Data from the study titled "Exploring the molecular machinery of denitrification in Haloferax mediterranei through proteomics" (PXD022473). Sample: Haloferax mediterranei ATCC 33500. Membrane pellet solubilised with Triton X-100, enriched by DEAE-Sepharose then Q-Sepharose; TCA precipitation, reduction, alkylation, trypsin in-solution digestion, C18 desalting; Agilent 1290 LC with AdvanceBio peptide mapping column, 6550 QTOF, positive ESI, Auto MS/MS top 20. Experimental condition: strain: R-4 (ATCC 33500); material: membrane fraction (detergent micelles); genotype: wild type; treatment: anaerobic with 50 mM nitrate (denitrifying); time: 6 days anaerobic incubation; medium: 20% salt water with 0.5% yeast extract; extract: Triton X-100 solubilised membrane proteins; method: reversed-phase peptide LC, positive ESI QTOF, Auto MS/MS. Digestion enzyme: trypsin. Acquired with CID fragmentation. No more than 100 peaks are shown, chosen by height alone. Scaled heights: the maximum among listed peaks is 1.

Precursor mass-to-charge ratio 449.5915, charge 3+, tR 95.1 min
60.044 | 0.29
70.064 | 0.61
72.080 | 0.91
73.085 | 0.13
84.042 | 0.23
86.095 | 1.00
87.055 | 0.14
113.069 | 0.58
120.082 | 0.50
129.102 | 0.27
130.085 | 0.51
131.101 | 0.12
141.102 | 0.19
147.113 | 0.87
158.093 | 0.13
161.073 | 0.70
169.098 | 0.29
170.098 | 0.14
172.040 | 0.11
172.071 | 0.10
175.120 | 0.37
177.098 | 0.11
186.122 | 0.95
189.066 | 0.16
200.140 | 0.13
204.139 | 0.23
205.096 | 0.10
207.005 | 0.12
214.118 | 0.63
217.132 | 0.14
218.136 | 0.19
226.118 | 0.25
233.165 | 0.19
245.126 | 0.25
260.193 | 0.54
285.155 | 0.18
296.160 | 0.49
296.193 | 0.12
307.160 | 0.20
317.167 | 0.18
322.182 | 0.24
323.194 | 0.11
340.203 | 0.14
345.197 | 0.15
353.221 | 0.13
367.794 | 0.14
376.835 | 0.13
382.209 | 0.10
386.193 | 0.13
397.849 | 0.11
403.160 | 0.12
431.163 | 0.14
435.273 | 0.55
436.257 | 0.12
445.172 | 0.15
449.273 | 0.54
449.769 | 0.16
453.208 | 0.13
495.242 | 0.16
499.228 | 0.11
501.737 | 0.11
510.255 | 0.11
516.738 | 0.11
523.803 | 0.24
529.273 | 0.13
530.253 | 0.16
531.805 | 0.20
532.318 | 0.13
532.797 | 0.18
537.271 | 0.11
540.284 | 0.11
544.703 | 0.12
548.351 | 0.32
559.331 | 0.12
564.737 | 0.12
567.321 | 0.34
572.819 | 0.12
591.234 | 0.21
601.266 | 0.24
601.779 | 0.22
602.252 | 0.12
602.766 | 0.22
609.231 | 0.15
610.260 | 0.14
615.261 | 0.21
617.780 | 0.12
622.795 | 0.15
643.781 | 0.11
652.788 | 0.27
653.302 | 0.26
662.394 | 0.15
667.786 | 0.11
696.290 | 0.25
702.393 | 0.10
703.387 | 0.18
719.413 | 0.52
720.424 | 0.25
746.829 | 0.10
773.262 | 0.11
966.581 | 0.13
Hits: {"NVAPFVGNLIFR": "very strong, 99%"}
Share of listed intensity explained: 35%
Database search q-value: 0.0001
Neutral mass: 1345.753 Da
Order not fixed by the main ion series: N1-V2
What each peak is: 175.120 y1, 322.182 y2, 435.273 y3, 218.136 y3^2, 548.351 y4, 662.394 y5, 719.413 y6, 531.805 y9^2, 567.321 y10^2, 214.118 b2, 285.155 b3, 382.209 b4, 529.273 b5, 158.093 y1-NH3, 323.194 y5-NH3^2, 702.393 y6-NH3, 87.055 a1, 186.122 a2, 70.064 Imm-P, 72.080 Imm-V, 86.095 Imm-L/I, 120.082 Imm-F